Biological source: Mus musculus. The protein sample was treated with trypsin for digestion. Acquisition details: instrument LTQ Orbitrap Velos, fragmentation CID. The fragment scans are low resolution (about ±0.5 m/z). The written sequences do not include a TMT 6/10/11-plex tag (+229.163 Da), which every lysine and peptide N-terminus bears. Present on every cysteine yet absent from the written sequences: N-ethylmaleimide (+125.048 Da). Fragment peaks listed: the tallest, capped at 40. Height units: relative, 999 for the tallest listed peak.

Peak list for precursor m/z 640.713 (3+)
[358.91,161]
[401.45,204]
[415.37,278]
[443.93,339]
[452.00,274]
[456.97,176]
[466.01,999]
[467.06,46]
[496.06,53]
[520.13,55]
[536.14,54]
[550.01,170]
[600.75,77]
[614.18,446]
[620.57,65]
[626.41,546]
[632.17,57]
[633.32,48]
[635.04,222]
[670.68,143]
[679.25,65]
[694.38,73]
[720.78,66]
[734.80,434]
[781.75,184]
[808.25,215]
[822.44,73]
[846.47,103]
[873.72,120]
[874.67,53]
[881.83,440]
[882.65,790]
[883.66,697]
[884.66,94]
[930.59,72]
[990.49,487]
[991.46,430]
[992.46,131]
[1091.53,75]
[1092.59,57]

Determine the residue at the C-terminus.
Arginine (R)

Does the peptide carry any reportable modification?
No modifications to list.

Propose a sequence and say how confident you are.
EKLTPAQLQFMR 0.99

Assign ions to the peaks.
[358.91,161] b2++
[401.45,204] unassigned
[415.37,278] b3++
[443.93,339] unassigned
[452.00,274] unassigned
[456.97,176] b4-H2O++
[466.01,999] b4++
[467.06,46] unassigned
[496.06,53] y8++
[520.13,55] unassigned
[536.14,54] unassigned
[550.01,170] b6++
[600.75,77] unassigned
[614.18,446] b7++
[620.57,65] unassigned
[626.41,546] unassigned
[632.17,57] unassigned
[633.32,48] unassigned
[635.04,222] precursor-H2O+++
[670.68,143] b8++
[679.25,65] unassigned
[694.38,73] y5
[720.78,66] unassigned
[734.80,434] b9++
[781.75,184] y11++
[808.25,215] b10++
[822.44,73] y6
[846.47,103] unassigned
[873.72,120] b11++
[874.67,53] unassigned
[881.83,440] unassigned
[882.65,790] unassigned
[883.66,697] unassigned
[884.66,94] unassigned
[930.59,72] b4
[990.49,487] y8
[991.46,430] unassigned
[992.46,131] unassigned
[1091.53,75] y9
[1092.59,57] y9 M+1

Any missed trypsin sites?
Uncut after K2; total 1.

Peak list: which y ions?
y5, y6, y8, y9 and y11.